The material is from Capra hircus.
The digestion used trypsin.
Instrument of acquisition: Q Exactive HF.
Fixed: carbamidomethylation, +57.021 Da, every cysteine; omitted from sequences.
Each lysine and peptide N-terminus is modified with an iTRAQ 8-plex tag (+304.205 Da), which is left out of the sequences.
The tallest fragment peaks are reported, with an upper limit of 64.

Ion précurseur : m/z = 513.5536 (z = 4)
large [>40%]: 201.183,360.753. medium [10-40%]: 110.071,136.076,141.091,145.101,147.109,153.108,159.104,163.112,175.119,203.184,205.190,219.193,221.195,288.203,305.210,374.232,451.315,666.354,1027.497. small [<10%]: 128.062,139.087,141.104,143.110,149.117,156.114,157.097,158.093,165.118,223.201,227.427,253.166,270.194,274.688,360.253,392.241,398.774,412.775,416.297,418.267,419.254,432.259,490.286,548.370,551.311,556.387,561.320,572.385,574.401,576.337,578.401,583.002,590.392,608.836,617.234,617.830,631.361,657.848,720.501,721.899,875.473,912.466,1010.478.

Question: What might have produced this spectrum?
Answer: SKYNDDIRK
Estimated confidence: 95%

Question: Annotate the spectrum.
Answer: 360.753 -> y3++, 451.315 -> y1, 305.210 -> whole tag, 666.354 -> b6++, 136.076 -> Imm-Y, 590.392 -> y2-NH3, 418.267 -> y4++, 608.836 -> b5++, 392.241 -> b1, 412.775 -> b2++, 720.501 -> y3

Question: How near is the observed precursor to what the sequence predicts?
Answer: Using the theoretical m/z of 513.5558, one obtains an error of -4.2 ppm.

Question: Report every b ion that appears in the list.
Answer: b1, b2, b5 and b6.

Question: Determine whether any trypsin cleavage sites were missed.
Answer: 2: after K2 and R8.

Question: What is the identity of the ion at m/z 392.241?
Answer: That peak, m/z 392.241, is b1: the first residue (S), charge 1+.